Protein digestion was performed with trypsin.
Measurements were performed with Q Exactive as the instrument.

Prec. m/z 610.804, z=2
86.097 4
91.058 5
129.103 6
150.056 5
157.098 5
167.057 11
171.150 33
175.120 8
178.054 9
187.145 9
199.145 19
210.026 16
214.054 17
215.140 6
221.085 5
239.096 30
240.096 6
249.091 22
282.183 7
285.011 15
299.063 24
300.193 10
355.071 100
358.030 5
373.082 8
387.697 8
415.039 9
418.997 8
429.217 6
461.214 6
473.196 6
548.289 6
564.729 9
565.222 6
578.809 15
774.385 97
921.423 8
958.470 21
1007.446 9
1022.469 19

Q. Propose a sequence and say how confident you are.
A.
* VVTM[Oxidation]PEMIER [99%]

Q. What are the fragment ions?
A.
175.12	y1
548.29	y4
774.39	y6
387.70	y6²⁺
921.42	y7
461.21	y7²⁺
1022.47	y8
199.15	b2
300.19	b3
958.47	y8-CH4SO
282.18	b3-H2O
429.22	b4-H2O
171.15	a2
578.81	precursor-CH4SO²⁺
86.10	immonium L/I

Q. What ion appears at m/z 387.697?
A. You are looking at y6²⁺ at m/z 387.697, which corresponds to the last 6 residues (PEMIER), charge 2+.

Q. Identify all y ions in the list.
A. y1, y4, y6, y7 and y8.